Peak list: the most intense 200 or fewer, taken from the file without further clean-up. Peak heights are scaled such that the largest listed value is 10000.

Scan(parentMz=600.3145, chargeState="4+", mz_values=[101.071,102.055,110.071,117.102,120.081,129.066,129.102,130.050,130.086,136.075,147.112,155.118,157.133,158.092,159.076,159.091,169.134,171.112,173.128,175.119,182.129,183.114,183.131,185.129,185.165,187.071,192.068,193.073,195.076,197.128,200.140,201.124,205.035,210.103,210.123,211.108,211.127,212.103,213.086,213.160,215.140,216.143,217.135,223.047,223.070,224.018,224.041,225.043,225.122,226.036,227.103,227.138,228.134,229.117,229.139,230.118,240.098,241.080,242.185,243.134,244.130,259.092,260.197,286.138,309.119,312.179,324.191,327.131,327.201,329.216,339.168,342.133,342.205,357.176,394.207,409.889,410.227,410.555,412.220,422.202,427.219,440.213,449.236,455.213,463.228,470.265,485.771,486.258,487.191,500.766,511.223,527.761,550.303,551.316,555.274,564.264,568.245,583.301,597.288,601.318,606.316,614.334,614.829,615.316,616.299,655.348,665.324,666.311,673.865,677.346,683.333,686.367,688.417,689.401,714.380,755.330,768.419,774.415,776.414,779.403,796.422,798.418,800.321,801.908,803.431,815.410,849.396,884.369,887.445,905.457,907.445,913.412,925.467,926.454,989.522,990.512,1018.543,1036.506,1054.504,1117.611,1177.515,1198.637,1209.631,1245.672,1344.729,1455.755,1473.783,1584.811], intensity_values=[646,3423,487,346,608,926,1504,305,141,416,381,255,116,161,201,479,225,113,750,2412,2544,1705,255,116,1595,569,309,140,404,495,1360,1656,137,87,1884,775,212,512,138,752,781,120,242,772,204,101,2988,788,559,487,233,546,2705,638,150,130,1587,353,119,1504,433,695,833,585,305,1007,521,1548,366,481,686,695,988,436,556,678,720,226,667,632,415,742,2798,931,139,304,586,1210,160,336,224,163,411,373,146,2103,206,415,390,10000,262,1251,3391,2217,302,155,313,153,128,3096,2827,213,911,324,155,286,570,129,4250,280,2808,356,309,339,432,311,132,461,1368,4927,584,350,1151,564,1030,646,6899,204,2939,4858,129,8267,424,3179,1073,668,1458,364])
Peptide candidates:
- (-17.03)-QQSIKDIEEVQVLEVIDHHR - 0.99
Theoretical neutral mass: 2397.2288 Da; Mass error: +0.0 ppm; Matched intensity: 61%; Backbone bonds with an ion: 17 of 19; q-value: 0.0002; Protein match: Manganese-dependent inorganic pyrophosphatase (ppaC, P37487); Location: 80-99; Protein's organism: Bacillus subtilis; Order not fixed by the main ion series: Q1-Q2, K5-D6
Matched peaks:
ion	m/z
Imm-Q	101.071
Imm-E	102.055
Imm-H	110.071
y(1)-NH3	158.092
int SI-CO	173.128
y(1)	175.119
int SI-H2O	183.114
int VL-CO	185.165
int VQ-CO	200.140
int SI	201.124
a(2)	212.103
int VL	213.160
int IE-CO	215.140
int IE-CO iso1	216.143
b(2)-NH3	223.070
y(3) 2+	225.122
int VQ	228.134
int DI	229.117
int VQ iso1	229.139
int DI iso1	230.118
b(2)	240.098
int EE-H2O	241.080
int IK	242.185
int IE	243.134
int KD	244.130
int EE	259.092
b(3)-H2O	309.119
y(2)	312.179
int VLE-H2O	324.191
b(3)	327.131
int VQV	327.201
int SIK	329.216
int EVQ-H2O	339.168
int VLE	342.205
int EVQ	357.176
a(4)	412.220
b(4)-H2O	422.202
b(4)	440.213
y(3)	449.236
b(8) 2+	463.228
int KDIE	486.258
y(8)-H2O 2+	500.766
b(9) 2+	527.761
b(5)-H2O	550.303
y(4)	564.264
y(10)-H2O 2+	614.334
y(10)-NH3 2+	614.829
b(6)-H2O	665.324
b(6)-NH3	666.311
y(5)	677.346
b(6)	683.333
a(7)	768.419
y(6)	776.414
b(7)-NH3	779.403
b(7)	796.422
y(13) 2+	801.908
y(7)-H2O	887.445
y(7)	905.457
b(8)-H2O	907.445
b(8)	925.467
y(8)	1018.543
b(9)-H2O	1036.506
b(9)	1054.504
y(9)	1117.611
y(10)	1245.672
y(11)	1344.729
y(12)-H2O	1455.755
y(12)	1473.783
y(13)-H2O	1584.811

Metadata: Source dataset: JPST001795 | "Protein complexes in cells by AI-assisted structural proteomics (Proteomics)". Sampled organism(s): Bacillus subtilis subsp. subtilis str. 168. Cells lysed with lysozyme and sonication, proteins precipitated with chloroform/methanol, reduced, alkylated with acrylamide and digested with LysC/trypsin, then cleaned on C18 StageTips; 90 min reversed-phase nanoLC on a Q Exactive HF with HCD. Conditions of this sample: strain: 168. The peptides come from proteins digested with trypsin.